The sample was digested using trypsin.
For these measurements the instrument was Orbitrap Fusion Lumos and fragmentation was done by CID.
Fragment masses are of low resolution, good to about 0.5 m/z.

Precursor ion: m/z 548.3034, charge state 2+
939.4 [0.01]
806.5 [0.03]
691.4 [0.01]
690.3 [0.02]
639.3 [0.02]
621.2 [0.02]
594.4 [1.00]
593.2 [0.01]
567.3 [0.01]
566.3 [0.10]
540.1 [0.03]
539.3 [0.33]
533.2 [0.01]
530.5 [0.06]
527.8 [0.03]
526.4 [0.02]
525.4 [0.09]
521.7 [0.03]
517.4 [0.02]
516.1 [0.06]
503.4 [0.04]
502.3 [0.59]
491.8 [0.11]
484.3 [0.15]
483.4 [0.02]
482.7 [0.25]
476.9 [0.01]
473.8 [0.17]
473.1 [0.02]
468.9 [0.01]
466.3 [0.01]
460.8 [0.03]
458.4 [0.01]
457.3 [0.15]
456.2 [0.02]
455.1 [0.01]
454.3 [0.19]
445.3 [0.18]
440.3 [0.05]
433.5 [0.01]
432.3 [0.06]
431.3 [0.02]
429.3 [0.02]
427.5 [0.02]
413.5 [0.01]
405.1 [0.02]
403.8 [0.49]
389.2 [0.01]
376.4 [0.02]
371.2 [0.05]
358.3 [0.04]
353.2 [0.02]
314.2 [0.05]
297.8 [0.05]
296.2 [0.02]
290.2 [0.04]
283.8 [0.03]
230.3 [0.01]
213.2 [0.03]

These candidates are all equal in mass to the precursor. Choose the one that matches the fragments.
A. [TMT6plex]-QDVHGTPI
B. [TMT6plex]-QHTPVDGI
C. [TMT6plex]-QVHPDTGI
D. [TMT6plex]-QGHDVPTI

Answer: C, [TMT6plex]-QVHPDTGI.

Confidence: 0.99
Peak annotations: y3 at 290.2; b1 at 358.3; b5(2+) at 403.8; b2-NH3 at 440.3; b6-H2O(2+) at 445.3; b6(2+) at 454.3; b2 at 457.3; b2 isotope at 458.4; b7-H2O(2+) at 473.8; b7(2+) at 482.7; y5-H2O at 484.3; y5 at 502.3; y5 isotope at 503.4; precursor-H2O(2+) at 539.3; a3 at 566.3; b3 at 594.4; y6 at 639.3; b5 at 806.5